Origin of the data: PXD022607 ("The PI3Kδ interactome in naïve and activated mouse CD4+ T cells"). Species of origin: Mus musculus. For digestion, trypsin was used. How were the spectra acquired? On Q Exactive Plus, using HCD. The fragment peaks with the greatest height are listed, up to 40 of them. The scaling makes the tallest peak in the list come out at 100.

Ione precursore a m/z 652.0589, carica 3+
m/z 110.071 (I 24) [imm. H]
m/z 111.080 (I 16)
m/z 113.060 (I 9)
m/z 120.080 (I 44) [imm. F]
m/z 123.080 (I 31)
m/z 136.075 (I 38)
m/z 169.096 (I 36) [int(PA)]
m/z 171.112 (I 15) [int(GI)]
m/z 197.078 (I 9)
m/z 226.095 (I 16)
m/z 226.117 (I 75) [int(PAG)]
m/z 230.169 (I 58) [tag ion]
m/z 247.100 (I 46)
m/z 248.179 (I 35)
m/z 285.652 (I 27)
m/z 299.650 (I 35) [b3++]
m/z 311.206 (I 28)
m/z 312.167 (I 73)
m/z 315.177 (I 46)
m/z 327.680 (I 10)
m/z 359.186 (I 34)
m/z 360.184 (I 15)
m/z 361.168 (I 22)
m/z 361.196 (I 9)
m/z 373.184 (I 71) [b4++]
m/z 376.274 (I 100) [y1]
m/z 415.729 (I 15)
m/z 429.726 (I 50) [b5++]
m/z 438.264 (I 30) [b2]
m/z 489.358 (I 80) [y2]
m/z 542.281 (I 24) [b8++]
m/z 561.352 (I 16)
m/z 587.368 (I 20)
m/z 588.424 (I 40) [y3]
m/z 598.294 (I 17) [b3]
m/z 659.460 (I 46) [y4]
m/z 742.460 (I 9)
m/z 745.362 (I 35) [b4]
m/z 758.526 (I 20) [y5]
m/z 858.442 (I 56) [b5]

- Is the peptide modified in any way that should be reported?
  Yes. The peptide carries the following: a TMT 6/10/11-plex tag on the N-terminus, carbamidomethylation on C3 and a TMT 6/10/11-plex tag on K14.

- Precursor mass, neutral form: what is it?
  1953.155 Da = 3 × (m/z − 1.00728).

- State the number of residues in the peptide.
  It has 14 residues.

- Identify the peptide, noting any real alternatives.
  (+229.16)-AHC(+57.02)FLPAGIVAVLK(+229.16) [confident, 99%]

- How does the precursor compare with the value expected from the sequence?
  The calculated m/z comes out at 652.0619, for an error of -4.6 ppm.

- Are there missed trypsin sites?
  It has none.

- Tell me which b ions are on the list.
  b2, b3, b4, b5 and b8.